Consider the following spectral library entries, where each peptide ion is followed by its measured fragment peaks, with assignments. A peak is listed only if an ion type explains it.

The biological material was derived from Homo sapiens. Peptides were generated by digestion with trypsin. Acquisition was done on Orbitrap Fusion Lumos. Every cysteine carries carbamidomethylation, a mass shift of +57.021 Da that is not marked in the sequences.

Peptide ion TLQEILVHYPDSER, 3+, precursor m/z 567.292
175.119 = 16 "y1";
187.144 = 100 "a2";
197.128 = 3 "b2-H2O";
199.180 = 11 "internal IL-CO";
213.087 = 3 "internal PD";
215.138 = 16 "b2";
227.175 = 5 "internal IL";
237.135 = 4 "internal VH";
243.131 = 5 "internal EI";
258.107 = 10 "internal QE";
371.192 = 13 "internal LQE";
391.194 = 18 "y3";
452.200 = 14 "y7 2+";
501.738 = 5 "y8 2+";
603.274 = 40 "y5";
614.821 = 8 "y10 2+";
679.340 = 5 "y11 2+";
734.362 = 10 "y12-H2O 2+";
734.857 = 22 "y12-NH3 2+";
743.365 = 12 "y12 2+";
766.336 = 31 "y6";
903.393 = 39 "y7";
1002.462 = 14 "y8"
Confidence in the match: 99%